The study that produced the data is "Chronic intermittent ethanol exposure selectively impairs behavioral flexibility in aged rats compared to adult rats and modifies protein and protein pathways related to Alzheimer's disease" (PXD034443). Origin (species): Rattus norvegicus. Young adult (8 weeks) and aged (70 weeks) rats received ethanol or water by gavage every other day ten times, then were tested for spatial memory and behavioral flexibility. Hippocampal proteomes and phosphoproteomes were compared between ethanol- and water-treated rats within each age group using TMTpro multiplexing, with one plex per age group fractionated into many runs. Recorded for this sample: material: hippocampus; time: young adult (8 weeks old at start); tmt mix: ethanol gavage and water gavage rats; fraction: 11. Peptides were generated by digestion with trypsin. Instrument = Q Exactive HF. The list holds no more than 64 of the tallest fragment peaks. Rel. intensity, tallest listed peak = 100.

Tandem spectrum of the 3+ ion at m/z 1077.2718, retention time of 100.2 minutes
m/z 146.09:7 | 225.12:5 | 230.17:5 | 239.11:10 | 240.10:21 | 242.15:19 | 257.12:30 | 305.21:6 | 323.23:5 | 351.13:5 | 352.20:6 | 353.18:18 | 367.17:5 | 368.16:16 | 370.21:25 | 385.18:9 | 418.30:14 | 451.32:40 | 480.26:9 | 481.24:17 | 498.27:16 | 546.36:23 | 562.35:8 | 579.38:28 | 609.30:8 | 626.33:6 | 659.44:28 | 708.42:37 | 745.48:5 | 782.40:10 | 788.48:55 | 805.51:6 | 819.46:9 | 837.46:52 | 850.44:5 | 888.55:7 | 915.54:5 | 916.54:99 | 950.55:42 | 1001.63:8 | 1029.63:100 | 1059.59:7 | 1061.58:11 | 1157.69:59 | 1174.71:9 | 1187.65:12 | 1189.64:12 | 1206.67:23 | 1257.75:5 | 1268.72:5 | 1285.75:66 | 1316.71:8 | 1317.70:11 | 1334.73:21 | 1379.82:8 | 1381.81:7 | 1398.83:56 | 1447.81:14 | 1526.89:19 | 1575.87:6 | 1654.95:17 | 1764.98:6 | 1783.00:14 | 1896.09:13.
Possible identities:
#1 (+304.21)-LQLEQIQQLQQQLQQQLEEQK(+304.21) (confidence 99%)
Mods: a TMTpro tag on the N-terminus and a TMTpro tag on K21; Elemental formula: C128[13C]14H239N35[15N]4O45; Monoisotopic mass: 3228.7963 Da; Bond coverage: 19 of 20; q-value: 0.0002; Measured neutral mass: 3228.794 Da; Order taken from the database: none
Fragment annotation:
m/z 146.09:7 <?> | 225.12:5 <?> | 230.17:5 <?> | 239.11:10 <?> | 240.10:21 <?> | 242.15:19 <internal QL> | 257.12:30 <internal QQ> | 305.21:6 <cleaved tag> | 323.23:5 <?> | 351.13:5 <?> | 352.20:6 <?> | 353.18:18 <?> | 367.17:5 <?> | 368.16:16 <?> | 370.21:25 <internal QIQ> | 385.18:9 <internal QQQ> | 418.30:14 <b(1)> | 451.32:40 <y(1)> | 480.26:9 <?> | 481.24:17 <?> | 498.27:16 <internal QIQQ> | 546.36:23 <b(2)> | 562.35:8 <y(2)-NH3> | 579.38:28 <y(2)> | 609.30:8 <?> | 626.33:6 <?> | 659.44:28 <b(3)> | 708.42:37 <y(3)> | 745.48:5 <?> | 782.40:10 <?> | 788.48:55 <b(4)> | 805.51:6 <?> | 819.46:9 <y(4)-H2O> | 837.46:52 <y(4)> | 850.44:5 <?> | 888.55:7 <a(5)> | 915.54:5 <?> | 916.54:99 <b(5)> | 950.55:42 <y(5)> | 1001.63:8 <a(6)> | 1029.63:100 <b(6)> | 1059.59:7 <?> | 1061.58:11 <y(6)-NH3> | 1157.69:59 <b(7)> | 1174.71:9 <?> | 1187.65:12 <?> | 1189.64:12 <y(7)-NH3> | 1206.67:23 <y(7)> | 1257.75:5 <a(8)> | 1268.72:5 <b(8)-NH3> | 1285.75:66 <b(8)> | 1316.71:8 <y(8)-H2O> | 1317.70:11 <y(8)-NH3> | 1334.73:21 <y(8)> | 1379.82:8 <?> | 1381.81:7 <b(9)-NH3> | 1398.83:56 <b(9)> | 1447.81:14 <y(9)> | 1526.89:19 <b(10)> | 1575.87:6 <y(10)> | 1654.95:17 <b(11)> | 1764.98:6 <b(12)-H2O> | 1783.00:14 <b(12)> | 1896.09:13 <b(13)>.